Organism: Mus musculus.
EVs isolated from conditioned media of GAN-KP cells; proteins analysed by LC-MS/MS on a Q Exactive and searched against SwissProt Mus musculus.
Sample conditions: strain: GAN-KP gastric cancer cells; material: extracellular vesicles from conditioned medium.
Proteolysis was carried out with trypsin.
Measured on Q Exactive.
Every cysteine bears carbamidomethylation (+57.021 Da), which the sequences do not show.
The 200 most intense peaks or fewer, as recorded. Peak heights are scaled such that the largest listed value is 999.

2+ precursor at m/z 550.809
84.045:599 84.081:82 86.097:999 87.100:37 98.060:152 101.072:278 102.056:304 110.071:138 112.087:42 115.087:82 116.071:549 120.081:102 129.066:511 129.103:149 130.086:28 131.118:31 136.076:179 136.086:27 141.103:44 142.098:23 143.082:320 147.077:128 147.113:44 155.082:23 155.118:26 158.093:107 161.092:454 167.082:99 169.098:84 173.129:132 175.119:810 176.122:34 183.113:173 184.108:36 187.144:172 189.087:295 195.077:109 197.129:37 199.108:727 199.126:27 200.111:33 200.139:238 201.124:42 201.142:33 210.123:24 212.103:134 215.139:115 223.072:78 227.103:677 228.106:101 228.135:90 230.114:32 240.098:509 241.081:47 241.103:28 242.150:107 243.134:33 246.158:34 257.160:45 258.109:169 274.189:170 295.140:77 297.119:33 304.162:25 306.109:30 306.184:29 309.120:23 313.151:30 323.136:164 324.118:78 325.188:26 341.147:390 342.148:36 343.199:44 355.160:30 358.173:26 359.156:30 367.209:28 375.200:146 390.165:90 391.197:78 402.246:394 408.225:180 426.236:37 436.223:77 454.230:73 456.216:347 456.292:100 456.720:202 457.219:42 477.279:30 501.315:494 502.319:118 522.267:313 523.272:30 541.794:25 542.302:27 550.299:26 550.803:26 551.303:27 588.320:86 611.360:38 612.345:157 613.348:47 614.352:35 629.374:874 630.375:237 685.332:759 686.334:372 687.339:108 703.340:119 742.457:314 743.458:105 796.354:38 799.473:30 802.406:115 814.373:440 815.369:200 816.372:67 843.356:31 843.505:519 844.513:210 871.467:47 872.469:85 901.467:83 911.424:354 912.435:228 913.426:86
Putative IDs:
1. EQTLQVQVR, 99%
Calculated monoisotopic mass: 1099.5986 Da; Cleavages seen: 7 of 8; Protein match: Integrin beta-6 (Itgb6, Q9Z0T9); Residues: 118-126; Order not shown by the fragments: E1-Q2
Peak labels:
* 84.05 = E-18 immonium
* 86.10 = L/I immonium
* 87.10 = L/I immonium iso1
* 101.07 = Q immonium
* 102.06 = a1
* 112.09 = R-17 immonium
* 158.09 = y1-17
* 175.12 = y1
* 176.12 = y1 iso1
* 230.11 = a2
* 240.10 = b2-18
* 241.08 = b2-17
* 241.10 = b2-18 iso1
* 257.16 = y2-17
* 258.11 = b2
* 274.19 = y2
* 325.19 = int QTL-18
* 341.15 = b3-18
* 342.15 = b3-18 iso1
* 343.20 = int QTL
* 359.16 = b3
* 402.25 = y3
* 454.23 = b4-18
* 477.28 = y8-18(2+)
* 501.32 = y4
* 502.32 = y4 iso1
* 612.35 = y5-17
* 613.35 = y5-17 iso1
* 614.35 = y5-17 iso2
* 629.37 = y5
* 630.38 = y5 iso1
* 742.46 = y6
* 743.46 = y6 iso1
* 843.51 = y7
* 844.51 = y7 iso1